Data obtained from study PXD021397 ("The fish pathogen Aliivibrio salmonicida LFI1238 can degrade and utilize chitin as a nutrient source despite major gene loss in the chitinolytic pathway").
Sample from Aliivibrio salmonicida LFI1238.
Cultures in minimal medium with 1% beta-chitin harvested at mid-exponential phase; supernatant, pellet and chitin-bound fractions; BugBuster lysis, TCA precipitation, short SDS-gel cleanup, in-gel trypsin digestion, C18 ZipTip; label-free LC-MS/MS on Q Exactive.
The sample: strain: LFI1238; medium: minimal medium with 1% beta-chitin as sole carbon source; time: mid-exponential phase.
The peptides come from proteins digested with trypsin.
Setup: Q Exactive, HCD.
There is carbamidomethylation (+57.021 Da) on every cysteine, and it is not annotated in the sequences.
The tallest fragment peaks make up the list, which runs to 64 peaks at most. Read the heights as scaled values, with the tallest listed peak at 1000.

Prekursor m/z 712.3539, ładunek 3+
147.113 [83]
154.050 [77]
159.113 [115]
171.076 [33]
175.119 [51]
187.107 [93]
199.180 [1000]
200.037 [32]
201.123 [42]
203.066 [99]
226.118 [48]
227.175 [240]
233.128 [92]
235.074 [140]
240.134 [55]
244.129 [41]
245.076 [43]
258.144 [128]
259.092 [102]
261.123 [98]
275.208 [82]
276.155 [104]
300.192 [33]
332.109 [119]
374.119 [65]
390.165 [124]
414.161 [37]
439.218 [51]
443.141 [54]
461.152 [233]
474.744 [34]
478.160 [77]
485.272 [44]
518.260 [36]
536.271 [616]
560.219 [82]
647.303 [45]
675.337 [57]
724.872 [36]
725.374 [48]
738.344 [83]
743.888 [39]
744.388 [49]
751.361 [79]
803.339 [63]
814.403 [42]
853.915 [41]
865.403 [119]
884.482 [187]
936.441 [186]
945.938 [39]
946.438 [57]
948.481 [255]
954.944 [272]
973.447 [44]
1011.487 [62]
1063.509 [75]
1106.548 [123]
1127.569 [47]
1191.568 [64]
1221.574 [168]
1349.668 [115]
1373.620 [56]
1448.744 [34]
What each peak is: 147.11 [y1], 276.16 [y2], 439.22 [y3], 536.27 [y4], 751.36 [y6], 865.40 [y7], 936.44 [y8], 1106.55 [y10], 1221.57 [y11], 1349.67 [y12], 675.34 [y12++], 1448.74 [y13], 724.87 [y13++], 853.92 [y15++], 954.94 [y17++], 1011.49 [y18++], 227.18 [b2], 258.14 [y2-H2O], 518.26 [y4-H2O], 647.30 [y5-NH3], 945.94 [y17-H2O++], 946.44 [y17-NH3++], 199.18 [a2], 201.12 [int. IS], 203.07 [int. SD], 226.12 [int. QP], 233.13 [int. PY-CO], 244.13 [int. KD], 245.08 [int. DE], 259.09 [int. EE], 261.12 [int. PY], 332.11 [int. SDE], 374.12 [int. DEE], 390.17 [int. PYE], 461.15 [int. SDEE], 725.37 [y13++ iso1]
Best match: IISDEEVKDGIANSQPYEK
Confidence: very strong
Modifications: none
Calculated monoisotopic mass: 2134.0430 Da
Matched intensity: 70%
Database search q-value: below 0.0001
From protein: Glutamate synthase [NADPH] large chain (gltB, B6EKZ4)
Organism: Aliivibrio salmonicida
Order not shown by the fragments: S3-D4, G10-I11, S14-Q15
Another precursor seems to contribute: SM[Oxidation]QDPISDM[Oxidation]LTR, 2+, precursor 713.32. Ions: 175.12 [y1], 235.07 [b2], 478.16 [b4], 738.34 [y6], 948.48 [y8], 1063.51 [y9], 1191.57 [y10]